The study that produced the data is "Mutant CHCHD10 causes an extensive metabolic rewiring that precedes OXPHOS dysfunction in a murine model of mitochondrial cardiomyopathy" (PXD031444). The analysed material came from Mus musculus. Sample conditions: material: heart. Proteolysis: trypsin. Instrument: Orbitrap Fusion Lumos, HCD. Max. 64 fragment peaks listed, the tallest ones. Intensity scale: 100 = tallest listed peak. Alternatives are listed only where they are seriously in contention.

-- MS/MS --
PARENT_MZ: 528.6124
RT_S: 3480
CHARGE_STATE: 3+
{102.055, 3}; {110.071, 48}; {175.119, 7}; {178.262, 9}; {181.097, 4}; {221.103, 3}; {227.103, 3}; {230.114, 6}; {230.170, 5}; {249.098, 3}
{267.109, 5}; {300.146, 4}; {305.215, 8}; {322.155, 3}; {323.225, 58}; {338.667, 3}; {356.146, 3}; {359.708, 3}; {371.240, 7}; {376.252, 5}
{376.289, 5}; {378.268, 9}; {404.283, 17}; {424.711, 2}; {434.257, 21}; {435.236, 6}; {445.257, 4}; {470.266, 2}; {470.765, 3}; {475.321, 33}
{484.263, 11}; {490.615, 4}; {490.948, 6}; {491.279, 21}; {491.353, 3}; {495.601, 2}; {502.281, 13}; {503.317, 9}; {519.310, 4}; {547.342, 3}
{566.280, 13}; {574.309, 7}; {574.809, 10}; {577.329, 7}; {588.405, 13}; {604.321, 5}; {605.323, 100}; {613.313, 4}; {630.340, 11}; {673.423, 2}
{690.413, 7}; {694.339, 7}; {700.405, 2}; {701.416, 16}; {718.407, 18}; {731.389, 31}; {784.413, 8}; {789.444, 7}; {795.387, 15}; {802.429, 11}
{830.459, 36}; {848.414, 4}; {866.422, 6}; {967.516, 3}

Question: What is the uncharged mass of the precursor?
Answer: The calculation (m/z − 1.00728) × 3 returns 1582.815 Da.

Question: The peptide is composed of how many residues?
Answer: Its length is 11 residues.

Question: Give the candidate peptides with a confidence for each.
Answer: (tmtpro)-ADNLATQMLM(ox)R - 98%

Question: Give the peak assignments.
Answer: 605.32 b3 | 731.39 y6-CH4SO | 491.28 b2 | 718.41 b4 | 795.39 y6 | 566.28 y4 | 502.28 y4-CH4SO | 802.43 y7-CH4SO | 630.34 y5-CH4SO | 305.22 intact tag | 690.41 a4 | 694.34 y5 | 789.44 b5 | 577.33 a3 | 371.24 y3-CH4SO | 175.12 y1 | 435.24 y3 | 866.42 y7 | 376.25 b1 | 848.41 y7-H2O | 322.16 y2 | 424.71 y7-H2O(2+)

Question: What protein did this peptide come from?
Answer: Sarcalumenin (Srl, Q7TQ48), residues 256 to 266.